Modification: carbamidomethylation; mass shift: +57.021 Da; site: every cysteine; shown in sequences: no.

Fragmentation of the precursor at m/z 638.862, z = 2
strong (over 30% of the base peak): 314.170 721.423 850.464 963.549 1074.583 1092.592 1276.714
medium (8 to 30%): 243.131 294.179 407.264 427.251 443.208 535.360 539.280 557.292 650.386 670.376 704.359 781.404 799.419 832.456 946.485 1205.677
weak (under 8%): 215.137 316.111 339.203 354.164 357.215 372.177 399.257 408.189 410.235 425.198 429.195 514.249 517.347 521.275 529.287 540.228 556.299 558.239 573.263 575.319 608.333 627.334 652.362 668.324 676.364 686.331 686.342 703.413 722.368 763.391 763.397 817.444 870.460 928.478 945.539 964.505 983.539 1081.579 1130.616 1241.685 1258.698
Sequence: AIEIEADKLFK (0.99)
Mods: none | Theoretical neutral mass: 1275.7075 Da | Protein: Conserved hypothetical cytosolic protein (CCNA_01139, A0A0H3C6K4) | Location: 312-322 | Stretches of unproven order: none
Annotation:
y9: 1092.592
y7: 850.464
y8: 963.549
prec: 1276.714
y6: 721.423
y9-H2O: 1074.583
b3: 314.170
y4: 535.360
b10-NH3++: 557.292
y5: 650.386
y7-H2O: 832.456
y2: 294.179
b4: 427.251
y10: 1205.677
y3: 407.264
b9: 983.539
int. EIE: 372.177
a4: 399.257
b5: 556.299
int. EIE-H2O: 354.164
int. IEAD: 429.195
b6: 627.334
b10: 1130.616
b8: 870.460
y4-H2O: 517.347
y6-H2O: 703.413
y8-H2O: 945.539
int. EAD: 316.111
int. DKL: 357.215

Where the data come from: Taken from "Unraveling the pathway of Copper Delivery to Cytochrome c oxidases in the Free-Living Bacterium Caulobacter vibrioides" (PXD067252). Sample from Caulobacter vibrioides NA1000. Conditions of this sample: strain: NA1000; material: whole cells. Protein cleavage by trypsin. Data acquired on timsTOF Pro.